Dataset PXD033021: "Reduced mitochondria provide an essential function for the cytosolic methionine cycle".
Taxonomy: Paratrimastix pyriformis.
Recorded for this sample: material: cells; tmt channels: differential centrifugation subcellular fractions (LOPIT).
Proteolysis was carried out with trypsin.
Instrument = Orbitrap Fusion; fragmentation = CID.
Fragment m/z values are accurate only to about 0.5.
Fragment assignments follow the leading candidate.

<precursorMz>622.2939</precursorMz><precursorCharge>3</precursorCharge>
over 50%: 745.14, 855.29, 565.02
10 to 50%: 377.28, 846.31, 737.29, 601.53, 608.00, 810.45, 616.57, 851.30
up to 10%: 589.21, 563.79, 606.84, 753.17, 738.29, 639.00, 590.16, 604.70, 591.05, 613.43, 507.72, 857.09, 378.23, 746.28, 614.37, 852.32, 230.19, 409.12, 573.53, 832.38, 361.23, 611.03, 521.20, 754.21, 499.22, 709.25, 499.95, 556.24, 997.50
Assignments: 377.28 y3, 589.21 y5, 507.72 y9²⁺, 565.02 y10²⁺, 361.23 b1, 521.20 b2, 608.00 b3, 737.29 b4, 851.30 b5, 639.00 b9²⁺, 810.45 b12²⁺, 846.31 b13²⁺, 745.14 y6 or b11²⁺, 616.57 precursor-H2O³⁺, 378.23 y3 M+1, 738.29 b4 M+1, 852.32 b5 M+1
Sequence: (tmt)-MC(cam)SENPTARPDMAR (99%)
Elemental formula: C71[13C]4H126N23[15N]O25S3; Calculated monoisotopic mass: 1863.8593 Da; Precursor error: +0.3 ppm; Matched intensity: 65%